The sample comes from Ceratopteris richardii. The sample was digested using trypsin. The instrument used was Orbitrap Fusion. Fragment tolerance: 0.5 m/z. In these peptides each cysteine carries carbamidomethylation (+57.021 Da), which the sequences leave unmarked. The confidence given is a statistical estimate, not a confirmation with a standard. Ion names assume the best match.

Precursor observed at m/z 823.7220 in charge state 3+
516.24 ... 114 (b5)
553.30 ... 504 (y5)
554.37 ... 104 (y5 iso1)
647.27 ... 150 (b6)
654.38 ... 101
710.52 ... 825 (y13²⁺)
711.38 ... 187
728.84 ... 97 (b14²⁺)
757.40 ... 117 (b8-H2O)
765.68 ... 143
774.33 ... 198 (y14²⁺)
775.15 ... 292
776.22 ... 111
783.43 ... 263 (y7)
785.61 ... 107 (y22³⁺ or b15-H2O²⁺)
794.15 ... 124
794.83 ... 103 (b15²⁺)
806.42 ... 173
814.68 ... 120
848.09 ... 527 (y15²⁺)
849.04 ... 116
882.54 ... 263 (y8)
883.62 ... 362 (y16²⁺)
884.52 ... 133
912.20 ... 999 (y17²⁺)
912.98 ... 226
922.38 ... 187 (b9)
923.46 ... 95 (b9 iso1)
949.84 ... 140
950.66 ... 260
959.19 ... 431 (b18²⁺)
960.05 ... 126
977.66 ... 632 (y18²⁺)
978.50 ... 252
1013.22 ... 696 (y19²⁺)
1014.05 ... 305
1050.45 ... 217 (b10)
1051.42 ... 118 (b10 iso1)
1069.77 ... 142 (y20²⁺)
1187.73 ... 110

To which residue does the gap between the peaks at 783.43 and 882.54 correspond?
The two peaks differ by 99.11; this matches valine (V), residue mass 99.07.

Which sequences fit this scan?
1) DSEIAMGAFQPAHTMVTEPPSPR: confident

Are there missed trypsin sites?
Missed cleavages: none.

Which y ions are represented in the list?
y5, y7, y8, y13, y14, y15, y16, y17, y18, y19 and y20.

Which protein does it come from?
Phospholipase D (KP509_21G083200, A0A8T2SBY7), residues 688 to 710.

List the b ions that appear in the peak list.
b5, b6, b9, b10, b14, b15 and b18.